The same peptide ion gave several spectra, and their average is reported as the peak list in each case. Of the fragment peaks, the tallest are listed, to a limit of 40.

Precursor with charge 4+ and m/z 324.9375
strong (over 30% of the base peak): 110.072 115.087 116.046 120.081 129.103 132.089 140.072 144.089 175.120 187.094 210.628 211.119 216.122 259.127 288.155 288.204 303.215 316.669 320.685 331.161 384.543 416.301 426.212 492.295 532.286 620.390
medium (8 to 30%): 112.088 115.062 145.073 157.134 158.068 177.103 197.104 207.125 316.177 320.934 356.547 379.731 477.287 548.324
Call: QTGRPHGFLRK (good)
Calculated monoisotopic mass: 1295.7211 Da | Intensity explained: 33% | Bonds covered: 4 of 10 | Taxon: Escherichia coli
Peak labels: 303.215 y(2), 416.301 y(3), 620.390 y(5), 356.547 y(9) 3+, 129.103 y(1)-H2O, 426.212 b(4)-NH3, 320.685 prec-NH3 4+, 110.072 immonium H, 112.088 immonium R-NH3, 120.081 immonium F, 320.934 prec-NH3 4+ isotope

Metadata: Sample: Escherichia coli. Precursors were fragmented using HCD.